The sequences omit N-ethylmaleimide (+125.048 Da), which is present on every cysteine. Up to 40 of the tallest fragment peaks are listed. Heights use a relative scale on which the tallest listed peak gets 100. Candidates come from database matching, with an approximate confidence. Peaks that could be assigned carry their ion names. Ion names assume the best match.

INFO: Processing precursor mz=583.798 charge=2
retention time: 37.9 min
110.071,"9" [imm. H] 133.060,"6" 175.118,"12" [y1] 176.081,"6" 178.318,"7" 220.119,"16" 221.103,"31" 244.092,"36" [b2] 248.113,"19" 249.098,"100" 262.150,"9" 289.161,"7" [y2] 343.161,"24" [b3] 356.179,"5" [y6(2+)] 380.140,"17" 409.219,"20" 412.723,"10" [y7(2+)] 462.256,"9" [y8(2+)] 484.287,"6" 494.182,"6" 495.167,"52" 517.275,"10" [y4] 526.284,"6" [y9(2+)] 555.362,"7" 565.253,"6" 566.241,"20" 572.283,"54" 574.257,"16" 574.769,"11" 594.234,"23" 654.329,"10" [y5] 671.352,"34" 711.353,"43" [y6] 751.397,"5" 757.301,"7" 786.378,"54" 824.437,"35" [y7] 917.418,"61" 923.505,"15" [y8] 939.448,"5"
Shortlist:
- DQVLGHVENR, 99%
Modifications: none
Formula: C48H79N17O17
Monoisotopic mass: 1165.5840 Da
Share of listed intensity explained: 28%
Precursor neutral mass: 1165.581 Da
Residues the ladder does not order: V7-E8

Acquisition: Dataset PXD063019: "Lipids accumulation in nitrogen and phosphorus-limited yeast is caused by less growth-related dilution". Organisms in this study: Yarrowia lipolytica and Rhodotorula toruloides. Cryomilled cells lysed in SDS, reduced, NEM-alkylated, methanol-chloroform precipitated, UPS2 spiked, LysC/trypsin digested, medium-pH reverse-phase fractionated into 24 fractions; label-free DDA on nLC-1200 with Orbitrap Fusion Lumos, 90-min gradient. Experimental condition: strain: IFO0880; material: cells; method: label-free data-dependent acquisition, Orbitrap Fusion Lumos. For digestion, trypsin was used. Ions fragmented via HCD.